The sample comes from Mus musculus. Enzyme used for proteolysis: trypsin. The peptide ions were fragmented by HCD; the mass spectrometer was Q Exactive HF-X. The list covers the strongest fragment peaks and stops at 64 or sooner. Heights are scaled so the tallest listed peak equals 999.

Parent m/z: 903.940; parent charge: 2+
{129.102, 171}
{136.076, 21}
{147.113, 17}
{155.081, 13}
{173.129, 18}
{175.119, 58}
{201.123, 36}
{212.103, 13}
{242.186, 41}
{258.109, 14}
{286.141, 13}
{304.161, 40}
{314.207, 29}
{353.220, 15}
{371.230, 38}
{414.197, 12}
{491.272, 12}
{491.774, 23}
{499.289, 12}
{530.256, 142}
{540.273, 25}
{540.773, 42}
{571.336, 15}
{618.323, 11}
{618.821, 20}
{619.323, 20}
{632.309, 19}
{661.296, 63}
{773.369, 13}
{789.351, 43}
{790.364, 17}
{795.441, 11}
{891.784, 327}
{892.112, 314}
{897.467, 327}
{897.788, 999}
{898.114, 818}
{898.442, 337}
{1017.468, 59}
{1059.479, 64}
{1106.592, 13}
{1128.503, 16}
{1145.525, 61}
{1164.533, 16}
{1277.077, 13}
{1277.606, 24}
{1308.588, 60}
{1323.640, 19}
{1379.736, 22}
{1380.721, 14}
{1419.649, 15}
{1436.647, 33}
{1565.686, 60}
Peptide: LKEQYQDLQMPEER, 0.99
Calculated monoisotopic mass: 1805.8618 Da
Matched intensity: 17%
Backbone bonds with an ion: 10 of 13
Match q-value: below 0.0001
Species: Mus musculus
Measured neutral mass: 1805.865 Da
Order not shown by the fragments: L1-K2, D7-L8, P11-E12
Fragment annotation: {"530.256": "y4", "661.296": "y5", "1145.525": "y9", "1565.686": "y12", "1308.588": "y10", "1017.468": "y8", "175.119": "y1", "789.351": "y6", "242.186": "b2", "304.161": "y2", "371.230": "b3", "1436.647": "y11", "1277.606": "b10", "136.076": "Imm-Y", "1128.503": "y9-NH3", "353.220": "b3-H2O", "499.289": "b4"}